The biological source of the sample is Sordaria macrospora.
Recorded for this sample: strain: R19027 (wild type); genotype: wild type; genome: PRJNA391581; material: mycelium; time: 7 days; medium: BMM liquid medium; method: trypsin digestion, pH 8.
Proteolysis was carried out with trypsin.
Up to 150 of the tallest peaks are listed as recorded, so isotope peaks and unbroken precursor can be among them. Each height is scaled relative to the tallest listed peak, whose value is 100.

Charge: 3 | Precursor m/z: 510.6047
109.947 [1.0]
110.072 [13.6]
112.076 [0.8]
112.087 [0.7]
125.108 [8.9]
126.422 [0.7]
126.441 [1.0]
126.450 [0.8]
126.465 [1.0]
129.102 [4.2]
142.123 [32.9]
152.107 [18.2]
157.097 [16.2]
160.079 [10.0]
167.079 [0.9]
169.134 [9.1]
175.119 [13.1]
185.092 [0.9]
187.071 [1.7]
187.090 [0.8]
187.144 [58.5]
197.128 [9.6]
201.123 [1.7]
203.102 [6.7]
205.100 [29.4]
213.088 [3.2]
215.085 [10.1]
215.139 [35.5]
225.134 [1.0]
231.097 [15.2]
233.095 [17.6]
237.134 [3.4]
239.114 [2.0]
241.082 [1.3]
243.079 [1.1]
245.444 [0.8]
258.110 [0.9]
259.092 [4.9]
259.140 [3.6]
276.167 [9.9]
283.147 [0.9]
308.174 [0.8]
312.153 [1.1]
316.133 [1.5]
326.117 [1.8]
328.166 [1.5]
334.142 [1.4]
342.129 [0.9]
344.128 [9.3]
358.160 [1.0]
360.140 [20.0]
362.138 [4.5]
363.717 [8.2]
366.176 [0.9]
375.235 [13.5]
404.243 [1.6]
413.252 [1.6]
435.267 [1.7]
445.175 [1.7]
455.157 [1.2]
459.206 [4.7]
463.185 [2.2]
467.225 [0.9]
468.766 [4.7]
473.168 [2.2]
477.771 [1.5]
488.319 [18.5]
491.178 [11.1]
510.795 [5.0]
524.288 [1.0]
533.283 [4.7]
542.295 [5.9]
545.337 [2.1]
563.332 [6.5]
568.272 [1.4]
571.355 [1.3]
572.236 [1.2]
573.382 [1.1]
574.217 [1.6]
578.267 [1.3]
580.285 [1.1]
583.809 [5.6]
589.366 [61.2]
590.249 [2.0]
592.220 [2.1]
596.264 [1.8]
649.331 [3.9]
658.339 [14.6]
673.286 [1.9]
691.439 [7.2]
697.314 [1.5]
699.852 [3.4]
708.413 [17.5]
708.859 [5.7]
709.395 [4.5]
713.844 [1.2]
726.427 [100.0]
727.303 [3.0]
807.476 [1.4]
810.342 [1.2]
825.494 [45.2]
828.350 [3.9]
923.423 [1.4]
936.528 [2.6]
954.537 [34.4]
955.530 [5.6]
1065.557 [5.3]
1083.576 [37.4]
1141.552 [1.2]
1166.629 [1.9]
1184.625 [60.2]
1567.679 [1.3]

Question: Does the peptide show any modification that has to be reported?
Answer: Nope.

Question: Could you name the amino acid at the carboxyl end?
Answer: Arginine, i.e. R.

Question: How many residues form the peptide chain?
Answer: 13 residues long.

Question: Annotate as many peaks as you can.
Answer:
imm(H): 110.07
imm(R-NH3): 112.09
y1: 175.12
a2: 187.14
b2-H2O: 197.13
VT internal: 201.12
TE-CO internal: 203.10
TM-CO internal: 205.10
TE-H2O internal: 213.09
TM-H2O internal: 215.09
b2: 215.14
TE internal: 231.10
TM internal: 233.10
VH internal: 237.13
HT internal: 239.11
EE-H2O internal: 241.08
EE internal: 259.09
y2-NH3: 259.14
y2: 276.17
TMT-H2O internal: 316.13
b3-H2O: 328.17
TMT internal: 334.14
TEE-H2O internal: 342.13
MTE-H2O internal: 344.13
EEV internal: 358.16
TEE internal: 360.14
MTE internal: 362.14
y6²⁺: 363.72
EVH internal: 366.18
y3: 375.24
y7-H2O²⁺: 404.24
y7²⁺: 413.25
TEEV internal: 459.21
TMTE internal: 463.19
EVHT internal: 467.23
y8-H2O²⁺: 468.77
y8²⁺: 477.77
y4: 488.32
MTEE internal: 491.18
y9-H2O²⁺: 533.28
y9²⁺: 542.30
y5-H2O: 571.36
y10-H2O²⁺: 583.81
y5: 589.37
y11-H2O²⁺: 649.33
y11²⁺: 658.34
y12-H2O²⁺: 699.85
y6-H2O: 708.41
y12²⁺: 708.86
y6-NH3: 709.40
y6: 726.43
y7-H2O: 807.48
y7: 825.49
b8-H2O: 923.42
y8-H2O: 936.53
y8: 954.54
y9: 1083.58
y10-H2O: 1166.63
y10: 1184.63

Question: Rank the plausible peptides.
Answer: LTMTEEVHTLVTR
Assignment confidence: 99%
Lower-ranked matches: none

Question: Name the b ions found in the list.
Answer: b2.

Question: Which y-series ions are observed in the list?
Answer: y1, y2, y3, y4, y5, y6, y7, y8, y9, y10, y11 and y12.